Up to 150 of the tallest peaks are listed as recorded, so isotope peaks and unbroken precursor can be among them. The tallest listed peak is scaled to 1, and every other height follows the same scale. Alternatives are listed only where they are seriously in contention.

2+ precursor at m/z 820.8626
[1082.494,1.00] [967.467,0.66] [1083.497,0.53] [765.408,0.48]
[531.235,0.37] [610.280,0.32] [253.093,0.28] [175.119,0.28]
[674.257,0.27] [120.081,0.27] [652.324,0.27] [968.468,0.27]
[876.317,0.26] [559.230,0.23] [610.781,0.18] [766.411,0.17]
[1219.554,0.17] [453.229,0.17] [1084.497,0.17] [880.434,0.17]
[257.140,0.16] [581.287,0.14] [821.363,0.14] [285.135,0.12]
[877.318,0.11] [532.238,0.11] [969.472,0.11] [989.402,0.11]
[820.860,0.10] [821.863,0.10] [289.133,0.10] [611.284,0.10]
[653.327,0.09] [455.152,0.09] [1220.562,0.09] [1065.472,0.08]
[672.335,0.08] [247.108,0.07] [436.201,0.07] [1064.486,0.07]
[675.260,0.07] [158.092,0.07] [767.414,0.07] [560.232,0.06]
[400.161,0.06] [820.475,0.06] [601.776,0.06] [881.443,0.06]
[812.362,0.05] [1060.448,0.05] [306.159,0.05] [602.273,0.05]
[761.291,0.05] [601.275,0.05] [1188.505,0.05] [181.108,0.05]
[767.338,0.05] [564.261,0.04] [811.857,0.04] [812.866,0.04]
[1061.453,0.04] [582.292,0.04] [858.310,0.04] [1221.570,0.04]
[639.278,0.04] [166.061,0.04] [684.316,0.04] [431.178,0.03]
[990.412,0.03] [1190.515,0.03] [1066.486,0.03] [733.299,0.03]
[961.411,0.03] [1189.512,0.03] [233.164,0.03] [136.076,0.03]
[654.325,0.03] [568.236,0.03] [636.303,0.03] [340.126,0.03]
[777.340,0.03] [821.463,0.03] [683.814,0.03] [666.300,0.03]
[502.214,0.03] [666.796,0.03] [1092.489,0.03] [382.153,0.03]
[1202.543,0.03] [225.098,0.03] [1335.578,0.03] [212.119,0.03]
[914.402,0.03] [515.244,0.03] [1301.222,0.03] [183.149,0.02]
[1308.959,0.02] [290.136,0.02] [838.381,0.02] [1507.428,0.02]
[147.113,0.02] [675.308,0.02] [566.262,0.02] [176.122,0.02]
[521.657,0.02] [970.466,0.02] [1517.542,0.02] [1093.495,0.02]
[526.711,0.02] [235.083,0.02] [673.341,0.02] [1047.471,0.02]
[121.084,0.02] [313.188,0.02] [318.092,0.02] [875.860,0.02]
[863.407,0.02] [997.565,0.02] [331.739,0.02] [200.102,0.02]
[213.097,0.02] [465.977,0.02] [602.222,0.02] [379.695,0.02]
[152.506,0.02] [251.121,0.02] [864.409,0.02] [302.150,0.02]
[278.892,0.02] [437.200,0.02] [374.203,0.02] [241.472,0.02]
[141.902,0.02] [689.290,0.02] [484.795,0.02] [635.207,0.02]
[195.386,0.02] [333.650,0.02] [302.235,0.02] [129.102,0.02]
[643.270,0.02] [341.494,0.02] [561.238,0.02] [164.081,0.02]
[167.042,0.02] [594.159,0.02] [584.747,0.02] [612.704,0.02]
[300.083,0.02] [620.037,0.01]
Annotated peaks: 175.119 y1; 306.159 y2; 453.229 y3; 581.287 y4; 652.324 y5; 765.408 y6; 880.434 y7; 967.467 y8; 1082.494 y9; 1219.554 y10; 610.280 y10++; 683.814 y11++; 559.230 b4; 674.257 b5; 761.291 b6; 876.317 b7; 989.402 b8; 1188.505 b10; 158.092 y1-NH3; 289.133 y2-NH3; 436.201 y3-NH3; 564.261 y4-NH3; 863.407 y7-NH3; 1064.486 y9-H2O; 1065.472 y9-NH3; 601.275 y10-H2O++; 675.308 y11-NH3++; 858.310 b7-H2O; 247.108 a2; 531.235 a4; 733.299 a6; 961.411 a8; 811.857 p-H2O++; 820.860 p++; 200.102 int AQ; 225.098 int HD-CO; 253.093 int HD; 257.140 int FH-CO; 285.135 int FH; 300.083 int DSD-H2O; 313.188 int LAQ; 318.092 int DSD; 340.126 int HDS; 400.161 int FHD; 431.178 int DSDL; 455.152 int HDSD; 120.081 immonium F; 136.076 immonium Y; 121.084 immonium F iso1; 176.122 y1 iso1; 290.136 y2-NH3 iso1; 437.200 y3-NH3 iso1; 532.238 a4 iso1; 560.232 b4 iso1; 561.238 b4 iso2; 582.292 y4 iso1; 601.776 y10-H2O++ iso1; 602.273 y10-H2O++ iso2; 610.781 y10++ iso1; 611.284 y10++ iso2; 653.327 y5 iso1; 654.325 y5 iso2; 675.260 b5 iso1; 684.316 y11++ iso1; 766.411 y6 iso1; 767.414 y6 iso2; 812.362 p-H2O++ iso1; 812.866 p-H2O++ iso2; 821.363 p++ iso1; 821.863 p++ iso2; 864.409 y7-NH3 iso1; 877.318 b7 iso1; 881.443 y7 iso1; 968.468 y8 iso1; 969.472 y8 iso2; 970.466 y8 iso3; 990.412 b8 iso1; 1083.497 y9 iso1; 1084.497 y9 iso2; 1189.512 b10 iso1; 1190.515 b10 iso2; 1220.562 y10 iso1; 1221.570 y10 iso2
Possible sequences:
- [-17.0265]-QYFHDSDLAQFMR (confidence 99%)
Chemical formula: C74H101N19O22S; Monoisotopic mass: 1639.7089 Da; Mass error: +1.0 ppm; Explained intensity: 86%; From protein: Tripeptidyl-peptidase 1 (TPP1, O14773); Organism: Homo sapiens; Observed mass: 1639.711 Da; Order not fixed by the main ion series: Q1-Y2

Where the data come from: Species of origin: Homo sapiens. Recorded for this sample: clinical group: histologically normal; time: adult; material: monocytes; extract: basic reversed-phase peptide fractionation; method: basic reversed-phase fractionation, LTQ Orbitrap Elite; fraction: 25. The spectra were recorded with HCD fragmentation.